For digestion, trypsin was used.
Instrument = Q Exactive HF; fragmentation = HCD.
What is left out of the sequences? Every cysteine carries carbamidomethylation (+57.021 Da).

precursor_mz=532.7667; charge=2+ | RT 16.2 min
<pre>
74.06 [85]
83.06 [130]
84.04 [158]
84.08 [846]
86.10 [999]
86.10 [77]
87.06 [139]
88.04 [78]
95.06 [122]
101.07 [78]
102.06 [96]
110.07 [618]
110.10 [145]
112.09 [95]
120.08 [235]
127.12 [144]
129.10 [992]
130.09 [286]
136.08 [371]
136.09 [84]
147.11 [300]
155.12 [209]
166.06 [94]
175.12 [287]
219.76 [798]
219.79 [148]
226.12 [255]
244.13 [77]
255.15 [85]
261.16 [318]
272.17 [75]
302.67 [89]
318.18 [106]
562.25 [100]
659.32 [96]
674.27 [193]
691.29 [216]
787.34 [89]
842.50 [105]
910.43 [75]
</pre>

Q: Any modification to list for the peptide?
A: Yes. Modification list: an acetaldehyde adduct on the N-terminus.

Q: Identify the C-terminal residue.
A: Lysine, K.

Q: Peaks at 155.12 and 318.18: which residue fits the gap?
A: Subtraction gives 163.06, which matches the residue mass of tyrosine (Y) (163.06).

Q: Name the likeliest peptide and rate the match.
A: [+26.0157]-KYEDEINK
Estimated probability: 90%
Could also be: none in contention

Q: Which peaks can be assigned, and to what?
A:
147.11,y1+ +K
261.16,y2+ +N
155.12,b1+ +[+26.0157]-K
318.18,b2+ +Y
562.25,b4+ +ED
691.29,b5+ +E
129.10,y1-H2O+
130.09,y1-NH3+
244.13,y2-NH3+
674.27,b5-NH3+
127.12,a1+
84.04,imm(E-H2O)
84.08,imm(K-NH3)
86.10,imm(L/I)
87.06,imm(N)
88.04,imm(D)
102.06,imm(E)
136.08,imm(Y)

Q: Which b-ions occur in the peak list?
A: b1, b2, b4 and b5.

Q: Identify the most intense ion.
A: The ion at m/z 86.10 is imm(L/I), corresponding to the immonium ion of leucine or isoleucine.

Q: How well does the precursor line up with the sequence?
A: The error is +0.2 ppm, given a calculated m/z of 532.7666.

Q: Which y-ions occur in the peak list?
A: y1 and y2.